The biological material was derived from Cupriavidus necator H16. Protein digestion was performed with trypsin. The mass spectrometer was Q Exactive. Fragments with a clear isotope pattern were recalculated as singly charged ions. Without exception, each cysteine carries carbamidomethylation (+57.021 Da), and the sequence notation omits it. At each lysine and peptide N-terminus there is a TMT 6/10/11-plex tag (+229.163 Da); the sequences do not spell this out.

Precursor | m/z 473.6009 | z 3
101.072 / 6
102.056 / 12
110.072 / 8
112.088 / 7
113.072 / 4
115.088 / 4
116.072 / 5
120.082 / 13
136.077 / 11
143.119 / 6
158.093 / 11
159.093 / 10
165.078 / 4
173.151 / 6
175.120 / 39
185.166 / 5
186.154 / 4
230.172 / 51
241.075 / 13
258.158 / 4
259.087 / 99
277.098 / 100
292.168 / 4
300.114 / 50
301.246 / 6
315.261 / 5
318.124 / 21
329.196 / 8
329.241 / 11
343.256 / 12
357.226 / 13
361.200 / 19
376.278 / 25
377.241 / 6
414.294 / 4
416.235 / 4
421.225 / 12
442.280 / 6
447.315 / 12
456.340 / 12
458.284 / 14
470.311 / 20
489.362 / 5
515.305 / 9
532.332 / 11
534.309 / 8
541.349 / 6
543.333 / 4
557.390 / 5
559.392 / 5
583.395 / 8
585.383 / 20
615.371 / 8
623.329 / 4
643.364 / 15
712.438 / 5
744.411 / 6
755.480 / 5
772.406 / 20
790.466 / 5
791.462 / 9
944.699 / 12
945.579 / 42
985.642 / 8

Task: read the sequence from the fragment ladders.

The precursor's neutral mass is 1417.781 Da, given m/z 473.6009 and charge 3+.

y ions in order from the C-terminus, measured from water plus a proton (19.018):
y1 175.120: +156.102 = R
y3 421.225: +246.105 = a gap consistent with M(+15.99) + V
y4 534.309: +113.084 = L/I
How far from the last y ion to MH+? 884.48 = an unassigned stretch

b series (read from the N-terminus; start 1.007, a proton):
b1 329.241: +328.234 = V with the terminal +229.16
b2 458.284: +129.043 = E
b3 515.305: +57.021 = G
b4 643.364: +128.059 = Q
b5 772.406: +129.042 = E

Given the precursor mass, the b ion at 772.406 and the y ion at 534.309 break bonds that are 113.08 apart: L/I

Combined: VEGQELL(246.105 Da)R. These steps give only the mass of each gap. Any L could be I.

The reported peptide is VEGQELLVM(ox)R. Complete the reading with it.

Gap 246.105 -> VM(ox) (246.104)
Its calculated mass is 1417.780 Da, and the precursor gives 1417.781.

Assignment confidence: 99%
Matched peaks:
101.072  immonium Q
102.056  immonium E
112.088  immonium R-NH3
158.093  y(1)-NH3+
175.120  y(1)+
230.172  cleaved tag
258.158  y(2)-CH4SO+
301.246  a(1)+
329.241  b(1)+
357.226  y(3)-CH4SO+
421.225  y(3)+
458.284  b(2)+
470.311  y(4)-CH4SO+
515.305  b(3)+
534.309  y(4)+
583.395  y(5)-CH4SO+
615.371  a(4)+
643.364  b(4)+
712.438  y(6)-CH4SO+
744.411  a(5)+
772.406  b(5)+